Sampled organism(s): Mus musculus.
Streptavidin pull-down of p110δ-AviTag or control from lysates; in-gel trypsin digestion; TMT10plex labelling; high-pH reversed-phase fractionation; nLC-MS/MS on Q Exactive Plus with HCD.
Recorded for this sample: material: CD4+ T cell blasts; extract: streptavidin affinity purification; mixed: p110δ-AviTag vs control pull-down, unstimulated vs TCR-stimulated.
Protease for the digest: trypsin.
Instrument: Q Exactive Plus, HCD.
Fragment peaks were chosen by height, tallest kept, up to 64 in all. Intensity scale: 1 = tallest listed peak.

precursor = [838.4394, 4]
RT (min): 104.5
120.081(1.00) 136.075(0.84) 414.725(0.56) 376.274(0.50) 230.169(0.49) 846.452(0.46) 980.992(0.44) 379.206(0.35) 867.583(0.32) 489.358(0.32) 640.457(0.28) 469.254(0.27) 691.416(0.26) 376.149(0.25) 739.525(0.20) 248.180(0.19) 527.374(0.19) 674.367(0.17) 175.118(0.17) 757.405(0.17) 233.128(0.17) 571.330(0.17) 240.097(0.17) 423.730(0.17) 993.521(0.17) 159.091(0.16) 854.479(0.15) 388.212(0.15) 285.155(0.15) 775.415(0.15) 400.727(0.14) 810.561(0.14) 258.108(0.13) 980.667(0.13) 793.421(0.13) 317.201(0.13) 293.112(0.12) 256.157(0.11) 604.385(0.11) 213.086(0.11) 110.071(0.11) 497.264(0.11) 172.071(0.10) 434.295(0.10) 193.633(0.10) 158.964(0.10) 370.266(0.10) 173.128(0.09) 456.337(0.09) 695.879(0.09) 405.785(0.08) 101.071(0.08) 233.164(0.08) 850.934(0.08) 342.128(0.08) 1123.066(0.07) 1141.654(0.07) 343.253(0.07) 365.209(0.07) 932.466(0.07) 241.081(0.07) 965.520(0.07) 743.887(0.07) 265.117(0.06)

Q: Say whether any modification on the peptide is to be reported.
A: Yes, the following: a TMT 6/10/11-plex tag on the N-terminus and a TMT 6/10/11-plex tag on K21.

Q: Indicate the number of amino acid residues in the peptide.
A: Residues: 25.

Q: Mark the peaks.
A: 120.081 is imm. F, 136.075 is imm. Y, 230.169 is intact tag, 846.452 is b6, 980.992 is y14^2, 469.254 is y3, 376.149 is internal PYD, 674.367 is b4, 175.118 is y1, 757.405 is b5-18, 571.330 is y7^2, 993.521 is b7, 285.155 is internal LGN, 775.415 is b5, 793.421 is y11^2, 317.201 is b1, 850.934 is y12^2, 1123.066 is y17^2, 1141.654 is y7, 932.466 is y13^2, 965.520 is a7, 743.887 is y10^2

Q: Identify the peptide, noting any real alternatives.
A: (tmt)-SPPYTAFLGNLPYDVTEDSIK(tmt)DFFR
ID confidence: 0.99
Competing matches: none close

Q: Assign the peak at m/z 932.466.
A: The ion y13^2 accounts for m/z 932.466: the last 13 residues (YDVTEDSIKDFFR), charge 2+.

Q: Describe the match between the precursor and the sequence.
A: The deviation from the calculated m/z of 838.4392 is +0.3 ppm.